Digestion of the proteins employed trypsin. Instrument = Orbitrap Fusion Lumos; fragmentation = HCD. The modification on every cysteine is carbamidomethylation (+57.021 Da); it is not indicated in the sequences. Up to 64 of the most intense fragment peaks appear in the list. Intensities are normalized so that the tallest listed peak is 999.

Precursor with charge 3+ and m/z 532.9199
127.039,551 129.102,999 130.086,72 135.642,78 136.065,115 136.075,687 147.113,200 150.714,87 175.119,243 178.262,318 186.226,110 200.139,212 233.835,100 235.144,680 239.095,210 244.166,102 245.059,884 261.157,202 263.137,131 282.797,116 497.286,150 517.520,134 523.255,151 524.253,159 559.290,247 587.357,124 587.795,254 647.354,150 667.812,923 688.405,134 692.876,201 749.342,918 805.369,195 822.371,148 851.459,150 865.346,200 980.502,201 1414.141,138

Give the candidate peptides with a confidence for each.
* VYCGHEYTVNNLK (99%)

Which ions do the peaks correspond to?
  129.10 y1-H2O
  130.09 y1-NH3
  136.08 Imm-Y
  147.11 y1
  235.14 a2
  263.14 b2
  559.29 y9^2
  587.36 y5
  587.80 y10^2
  667.81 y11^2
  688.41 y6
  749.34 y12^2
  851.46 y7
  980.50 y8

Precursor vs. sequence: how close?
The computed m/z is 532.9207; the error is therefore -1.5 ppm.

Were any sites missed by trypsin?
None present.

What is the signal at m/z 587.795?
The signal at m/z 587.795 is annotated y10^2: the last 10 residues (GHEYTVNNLK), charge 2+.

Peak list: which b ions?
b2.